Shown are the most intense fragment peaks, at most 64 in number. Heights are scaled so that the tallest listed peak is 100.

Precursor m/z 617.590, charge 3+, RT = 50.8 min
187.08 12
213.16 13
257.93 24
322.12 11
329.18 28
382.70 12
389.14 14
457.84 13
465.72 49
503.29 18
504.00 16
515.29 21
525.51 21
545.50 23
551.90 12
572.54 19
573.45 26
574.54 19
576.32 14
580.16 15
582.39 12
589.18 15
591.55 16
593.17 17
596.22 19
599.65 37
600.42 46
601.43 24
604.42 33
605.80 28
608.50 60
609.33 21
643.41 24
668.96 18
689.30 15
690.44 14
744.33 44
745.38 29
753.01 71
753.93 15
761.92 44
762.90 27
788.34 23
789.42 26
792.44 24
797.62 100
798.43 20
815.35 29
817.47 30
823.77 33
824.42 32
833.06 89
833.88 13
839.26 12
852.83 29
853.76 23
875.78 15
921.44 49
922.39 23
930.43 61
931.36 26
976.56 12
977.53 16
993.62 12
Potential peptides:
#1 DAAAGENYEWTDM[Oxidation]YAK (0.99)
Modifications: oxidation on M13
Elemental formula: C80H111N19O30S
Monoisotopic mass: 1849.7465 Da
Share of listed intensity explained: 39%
Protein: NADH peroxidase (rbr1_1, A0A9X8RHB1)
Position in protein: 76-91
Peaks accounted for: b2 = 187.08; b4 = 329.18; y7^2 = 465.72; b6 = 515.29; y5 = 643.41; y10^2 = 668.96; y6 = 744.33; y12^2 = 761.92; b8 = 792.44; y13^2 = 797.62; b14^2 = 817.47; y14^2 = 833.06; b15^2 = 852.83; b9 = 921.44; b9 13C = 922.39; y7 = 930.43; y7 13C = 931.36

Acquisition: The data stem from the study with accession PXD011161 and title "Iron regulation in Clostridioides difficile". Sample species: Clostridioides difficile 050-P50-2011. Sample conditions: material: cells (cytoplasmic proteome); genotype: wild type; treatment: high iron; dose: 15 µM iron; time: exponential growth phase; medium: Clostridium difficile minimal medium (CDMM). Cleaved with trypsin. Fragmentation was carried out by CID, with LTQ Orbitrap Elite as the instrument. MS2 resolution: low (0.5 m/z tolerance).